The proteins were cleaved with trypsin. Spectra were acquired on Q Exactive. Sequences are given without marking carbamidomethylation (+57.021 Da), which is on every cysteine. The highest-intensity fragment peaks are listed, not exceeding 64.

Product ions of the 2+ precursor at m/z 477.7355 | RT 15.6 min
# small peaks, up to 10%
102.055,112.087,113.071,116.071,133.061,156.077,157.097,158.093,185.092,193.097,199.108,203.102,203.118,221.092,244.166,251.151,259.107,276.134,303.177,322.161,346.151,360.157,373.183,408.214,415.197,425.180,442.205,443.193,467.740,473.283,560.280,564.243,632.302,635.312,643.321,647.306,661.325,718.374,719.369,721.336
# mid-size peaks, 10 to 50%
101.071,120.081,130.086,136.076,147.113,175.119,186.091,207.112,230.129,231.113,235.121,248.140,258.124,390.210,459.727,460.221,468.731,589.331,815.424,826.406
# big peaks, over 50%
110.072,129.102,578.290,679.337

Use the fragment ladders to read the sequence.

The precursor's neutral mass is 953.456 Da, given m/z 477.7355 and charge 2+.

y ladder, starting at 19.018 for water plus a proton, read from the C-terminus:
y1 175.119: +156.101 = R
y2 303.177: +128.058 = Q
y3 390.210: +87.033 = S
y5 578.290: +188.080 = a mass that would fit G + M, or S + T
y6 679.337: +101.047 = T
y7 826.406: +147.069 = F
What remains between the final y ion and the whole peptide (MH+)? 128.06 = Q

Result: QFT<188.080>SQR, incomplete where a mass is shown.

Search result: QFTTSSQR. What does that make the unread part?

188.080 = TS (calculated 188.080)
Its calculated mass is 953.457 Da, and the precursor gives 953.456.

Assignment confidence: 0.99
Ions assigned: 175.119 [y_1 +R] | 303.177 [y_2 +Q] | 390.210 [y_3 +S] | 578.290 [y_5 +TS] | 679.337 [y_6 +T] | 826.406 [y_7 +F] | 276.134 [b_2 +QF] | 158.093 [y_1-NH3] | 373.183 [y_3-NH3] | 560.280 [y_5-H2O] | 661.325 [y_6-H2O] | 258.124 [b_2-H2O] | 259.107 [b_2-NH3] | 360.157 [b_3-NH3] | 460.221 [b_4-H2O] | 101.071 [a_1] | 248.140 [a_2] | 468.731 [parent-H2O++] | 185.092 [int(TT-H2O)] | 203.102 [int(TT)] | 112.087 [immonium R-NH3] | 120.081 [immonium F]